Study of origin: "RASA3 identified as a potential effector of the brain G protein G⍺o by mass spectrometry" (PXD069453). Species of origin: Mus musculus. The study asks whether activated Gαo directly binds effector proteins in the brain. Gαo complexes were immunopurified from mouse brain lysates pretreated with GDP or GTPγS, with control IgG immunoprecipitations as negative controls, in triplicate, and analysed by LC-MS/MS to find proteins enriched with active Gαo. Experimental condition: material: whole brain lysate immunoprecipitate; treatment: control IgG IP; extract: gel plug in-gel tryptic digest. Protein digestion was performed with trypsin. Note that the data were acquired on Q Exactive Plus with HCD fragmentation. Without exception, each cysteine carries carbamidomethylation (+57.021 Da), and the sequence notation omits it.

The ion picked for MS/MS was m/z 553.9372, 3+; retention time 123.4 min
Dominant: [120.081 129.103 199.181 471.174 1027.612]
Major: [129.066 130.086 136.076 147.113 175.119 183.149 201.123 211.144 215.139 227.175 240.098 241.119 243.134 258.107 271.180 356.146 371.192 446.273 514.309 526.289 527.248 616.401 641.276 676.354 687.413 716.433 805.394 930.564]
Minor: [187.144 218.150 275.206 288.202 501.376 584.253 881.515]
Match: [Delta:H(2)C(2)]-VDDDLGTIESLEEAK
Conf.: 90%
Other possibilities: none close
Precursor mass error: +0.7 ppm
Matched intensity: 31%
Backbone bonds with an ion: 9 of 14
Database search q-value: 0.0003
Protein: Myosin-10 (Myh10, Q61879)
Protein positions: 1380-1394
Taxon: Mus musculus
Residues the ladder does not order: V1-D2, T7-I8, S10-E13
Marked peaks:
y(1)-H2O+ 129.103
y(1)-NH3+ 130.086
y(1)+ 147.113
y(2)-NH3+ 201.123
y(2)+ 218.150
b(2)+ 241.119
b(3)+ 356.146
b(4)+ 471.174
b(5)+ 584.253
b(6)+ 641.276
y(6)+ 676.354
y(7)+ 805.394